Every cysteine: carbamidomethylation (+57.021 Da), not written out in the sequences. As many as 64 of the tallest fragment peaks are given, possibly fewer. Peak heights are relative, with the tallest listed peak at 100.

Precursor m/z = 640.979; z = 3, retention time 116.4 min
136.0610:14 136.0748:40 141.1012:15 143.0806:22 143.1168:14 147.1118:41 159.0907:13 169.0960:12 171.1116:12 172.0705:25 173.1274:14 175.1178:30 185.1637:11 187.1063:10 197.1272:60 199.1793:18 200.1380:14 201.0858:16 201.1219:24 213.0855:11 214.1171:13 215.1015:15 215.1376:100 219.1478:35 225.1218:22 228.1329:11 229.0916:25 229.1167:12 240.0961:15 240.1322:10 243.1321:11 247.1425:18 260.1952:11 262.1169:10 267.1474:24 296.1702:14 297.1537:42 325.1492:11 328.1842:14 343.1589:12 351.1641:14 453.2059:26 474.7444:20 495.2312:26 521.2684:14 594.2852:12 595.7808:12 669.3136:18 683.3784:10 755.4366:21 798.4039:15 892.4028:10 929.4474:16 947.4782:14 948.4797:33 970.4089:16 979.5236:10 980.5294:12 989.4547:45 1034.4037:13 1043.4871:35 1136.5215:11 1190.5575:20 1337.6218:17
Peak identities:
147.1118 → y1 +K
260.1952 → y2 +L
683.3784 → y6
798.4039 → y7 +D
929.4474 → y8 +M
1043.4871 → y9 +N
1190.5575 → y10 +F
595.7808 → y10^2
1337.6218 → y11 +F
669.3136 → y11^2
243.1321 → b2 +EI
225.1218 → b2-H2O
453.2059 → b5-H2O
215.1376 → a2
229.0916 → internal GNG
Suggested sequence: EIGNGIFFNMDNHATLK, probability 0.99
Calculated monoisotopic mass: 1919.9200 Da
Share of listed intensity explained: 30%
Backbone bonds with an ion: 9 of 16
Neutral mass: 1919.915 Da
Order not fixed by the main ion series: E1-I2, G3-I6, N12-T15
Another precursor seems to contribute: AAAEIDVLFPGYTHMQR, charge 3, m/z 640.32; its peaks: b2 143.0806, y1 175.1178, b3 214.1171, b4 343.1589, y7 892.4028, y8 989.4547, y9 1136.5215

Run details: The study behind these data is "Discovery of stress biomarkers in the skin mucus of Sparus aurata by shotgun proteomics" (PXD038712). This sample is of Sparus aurata origin. Experimental condition: material: skin mucus; treatment: hypoxia. Proteolysis: trypsin. The experiment used Q Exactive as its mass spectrometer.